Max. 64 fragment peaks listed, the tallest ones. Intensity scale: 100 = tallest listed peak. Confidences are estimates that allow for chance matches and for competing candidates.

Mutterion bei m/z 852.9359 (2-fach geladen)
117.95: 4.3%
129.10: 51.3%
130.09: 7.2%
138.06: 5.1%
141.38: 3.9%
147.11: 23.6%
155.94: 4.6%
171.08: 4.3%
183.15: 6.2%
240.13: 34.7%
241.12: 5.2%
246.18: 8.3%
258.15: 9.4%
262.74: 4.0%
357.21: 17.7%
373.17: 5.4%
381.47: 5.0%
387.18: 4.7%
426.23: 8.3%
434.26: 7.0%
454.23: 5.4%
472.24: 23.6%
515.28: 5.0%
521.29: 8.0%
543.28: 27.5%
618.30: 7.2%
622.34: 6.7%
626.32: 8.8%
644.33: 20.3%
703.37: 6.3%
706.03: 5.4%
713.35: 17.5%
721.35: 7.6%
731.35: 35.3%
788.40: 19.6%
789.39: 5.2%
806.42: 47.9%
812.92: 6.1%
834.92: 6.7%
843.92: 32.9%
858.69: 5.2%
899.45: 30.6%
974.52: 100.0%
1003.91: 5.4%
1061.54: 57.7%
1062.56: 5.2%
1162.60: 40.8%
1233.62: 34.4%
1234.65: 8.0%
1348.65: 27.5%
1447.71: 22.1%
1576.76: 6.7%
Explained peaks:
147.11,y1 +K
246.18,y2 +V
434.26,y4 +ST
521.29,y5 +S
622.34,y6 +T
806.42,y8 +PS
974.52,y10 +PA
1061.54,y11 +S
1162.60,y12 +T
1233.62,y13 +A
1348.65,y14 +D
1447.71,y15 +V
1576.76,y16 +E
258.15,b2 +KE
357.21,b3 +V
472.24,b4 +D
543.28,b5 +A
644.33,b6 +T
731.35,b7 +S
899.45,b9 +PA
129.10,y1-H2O
130.09,y1-NH3
788.40,y8-H2O
789.39,y8-NH3
240.13,b2-H2O
241.12,b2-NH3
454.23,b4-H2O
626.32,b6-H2O
713.35,b7-H2O
721.35,b15-H2O++
515.28,a5
843.92,p-H2O++
373.17,internal-PSTS
387.18,internal-VDAT
Candidates, best first:
#1 KEVDATSPAPSTSSTVK | 99%
PTMs: none; Chemical formula: C71H121N19O29; Intensity explained: 88%; Cleavages seen: 13 of 16; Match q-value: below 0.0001; Source protein: Gamma-interferon-inducible protein 16 (IFI16, Q16666); Taxon: Homo sapiens; Precursor neutral mass: 1703.857 Da; Order taken from the database: P8-A9, P10-S11, S14-T15

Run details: Species of origin: Homo sapiens. Frozen tumor tissue digested with trypsin; label-free nanoLC-MS/MS on Ultimate 3000 RSLC with EASY-Spray C18 50 cm column coupled to Q Exactive Plus, data-dependent top-15 HCD acquisition. Recorded for this sample: material: tumor tissue; clinical group: papillary craniopharyngioma. Proteins were digested with trypsin. Instrument: Q Exactive Plus (fragmentation by HCD).